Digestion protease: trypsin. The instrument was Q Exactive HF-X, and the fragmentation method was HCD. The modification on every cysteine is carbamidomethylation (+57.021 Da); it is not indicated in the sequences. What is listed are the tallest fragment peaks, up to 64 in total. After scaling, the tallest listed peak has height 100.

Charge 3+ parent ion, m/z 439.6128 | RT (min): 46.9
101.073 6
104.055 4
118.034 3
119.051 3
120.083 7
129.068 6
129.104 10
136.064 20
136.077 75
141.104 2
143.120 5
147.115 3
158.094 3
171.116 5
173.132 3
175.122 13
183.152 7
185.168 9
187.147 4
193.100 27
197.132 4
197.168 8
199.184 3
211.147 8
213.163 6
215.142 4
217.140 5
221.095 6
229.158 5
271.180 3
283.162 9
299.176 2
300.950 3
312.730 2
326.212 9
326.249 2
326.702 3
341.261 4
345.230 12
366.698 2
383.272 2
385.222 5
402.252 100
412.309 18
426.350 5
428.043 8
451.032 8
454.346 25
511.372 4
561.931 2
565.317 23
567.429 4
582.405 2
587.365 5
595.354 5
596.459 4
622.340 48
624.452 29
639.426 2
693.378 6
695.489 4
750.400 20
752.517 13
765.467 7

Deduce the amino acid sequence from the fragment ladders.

Precursor neutral mass is 1315.817 Da (m/z 439.6128, charge state 3+).

y series, read from the C-terminus, beginning at water plus a proton (19.018):
y1 175.122: +156.104 = R
y3 345.230: +170.108 = a gap, perhaps A + V, or G + L/I
y4 402.252: +57.022 = G
y5 565.317: +163.065 = Y
y6 622.340: +57.023 = G
y7 693.378: +71.038 = A
y8 750.400: +57.022 = G
Delta (MH+ - last y): 566.42 = an unresolved gap

b ladder, starting at 1.007 for a proton, read from the N-terminus:
b(n) 341.261: +340.254 = an unresolved gap
b(n) 454.346: +113.085 = L/I
b(n) 567.429: +113.083 = L/I
b(n) 624.452: +57.023 = G
b(n) 695.489: +71.037 = A
b(n) 752.517: +57.028 = G

Partial sequence: [340.254]LLGAGYG[170.108]R. L is written for L/I.

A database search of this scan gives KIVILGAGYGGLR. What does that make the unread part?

- KIV: calculated 340.247, observed 340.254
- GL: calculated 170.106, observed 170.108
The whole peptide comes to 1315.798 Da, against 1315.817 measured.

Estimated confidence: confident, 99%
Peak assignments: 402.252: y4 | 136.077: Imm-Y | 622.340: y6 | 624.452: b6 | 193.100: internal GY-CO | 454.346: b4 | 565.317: y5 | 750.400: y8 | 175.122: y1 | 752.517: b8 | 345.230: y3 | 185.168: internal IV-CO | 283.162: y5++ | 693.378: y7 | 213.163: internal IV | 129.068: internal GA | 101.073: internal GA-CO | 221.095: internal GY | 426.350: a4 | 171.116: internal LG | 385.222: y4-NH3 | 143.120: internal LG-CO | 567.429: b5 | 596.459: a6 | 695.489: b7 | 341.261: b3 | 158.094: y1-NH3 | 271.180: y2-NH3 | 299.176: internal LGAG | 383.272: internal VILG | 312.730: b6++ | 326.249: internal IVI